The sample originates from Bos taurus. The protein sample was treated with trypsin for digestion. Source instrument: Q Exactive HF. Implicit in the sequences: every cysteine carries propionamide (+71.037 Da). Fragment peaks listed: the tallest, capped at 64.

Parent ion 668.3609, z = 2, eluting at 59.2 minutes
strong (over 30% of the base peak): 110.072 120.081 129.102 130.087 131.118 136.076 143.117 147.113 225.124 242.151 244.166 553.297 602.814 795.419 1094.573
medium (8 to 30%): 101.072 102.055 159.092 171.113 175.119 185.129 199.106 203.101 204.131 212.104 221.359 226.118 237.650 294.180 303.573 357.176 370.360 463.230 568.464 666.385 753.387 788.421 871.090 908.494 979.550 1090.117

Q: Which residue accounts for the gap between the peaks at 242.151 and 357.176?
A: Spacing 115.025 -> aspartate (D), residue mass 115.027.

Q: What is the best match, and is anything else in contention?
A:
- IQDALEITGTFK: 99%

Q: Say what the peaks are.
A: 147.113 y1, 294.180 y2, 553.297 y5, 666.385 y6, 795.419 y7, 908.494 y8, 979.550 y9, 1094.573 y10, 242.151 b2, 357.176 b3, 129.102 y1-H2O, 130.087 y1-NH3, 602.814 y11-H2O++, 225.124 b2-NH3, 185.129 AL internal, 101.072 Q immonium, 102.055 E immonium, 120.081 F immonium

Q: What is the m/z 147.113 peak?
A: mz=147.113; ion=y1; description=the last residue (K), charge 1+